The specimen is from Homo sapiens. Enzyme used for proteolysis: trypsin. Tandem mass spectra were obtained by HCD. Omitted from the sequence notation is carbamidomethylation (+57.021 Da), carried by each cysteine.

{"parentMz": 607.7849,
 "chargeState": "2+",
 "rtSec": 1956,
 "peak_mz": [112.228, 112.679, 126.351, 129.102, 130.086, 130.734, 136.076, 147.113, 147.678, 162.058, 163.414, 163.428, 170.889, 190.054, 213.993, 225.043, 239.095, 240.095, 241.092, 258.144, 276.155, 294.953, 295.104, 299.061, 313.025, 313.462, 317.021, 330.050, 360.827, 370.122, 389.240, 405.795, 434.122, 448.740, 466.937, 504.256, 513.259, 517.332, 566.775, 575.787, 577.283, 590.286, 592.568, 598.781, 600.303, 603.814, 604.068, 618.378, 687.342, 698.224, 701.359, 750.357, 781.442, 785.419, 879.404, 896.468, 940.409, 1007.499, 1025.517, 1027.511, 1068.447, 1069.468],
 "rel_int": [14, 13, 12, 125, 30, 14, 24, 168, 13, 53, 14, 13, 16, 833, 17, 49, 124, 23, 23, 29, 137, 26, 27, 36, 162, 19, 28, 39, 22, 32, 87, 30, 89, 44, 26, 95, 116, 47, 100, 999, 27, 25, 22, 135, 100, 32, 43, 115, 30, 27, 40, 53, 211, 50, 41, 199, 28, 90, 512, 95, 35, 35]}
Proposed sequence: [+42.0106]-M[+15.9949]EDYTKIEK
Match confidence: 99%
Modified residues: acetylation on the N-terminus and oxidation on M1
Molecular formula: C52H83N11O20S
Monoisotopic mass: 1213.5537 Da
Error: +1.3 ppm
Cleavages seen: 8 of 8
Taxon: Homo sapiens
Precursor neutral mass: 1213.555 Da
Peak assignments: [(129.102, "y1-H2O"), (130.086, "y1-NH3"), (136.076, "Y immonium"), (147.113, "y1"), (162.058, "a1"), (190.054, "b1"), (258.144, "y2-H2O"), (276.155, "y2"), (370.122, "b3-CH4SO"), (389.240, "y3"), (434.122, "b3"), (448.740, "y7++"), (504.256, "y8-H2O++"), (513.259, "y8++"), (517.332, "y4"), (575.787, "parent-CH4SO++"), (598.781, "parent-H2O++"), (618.378, "y5"), (698.224, "b5"), (781.442, "y6"), (896.468, "y7"), (1007.499, "y8-H2O"), (1025.517, "y8"), (1068.447, "b8")]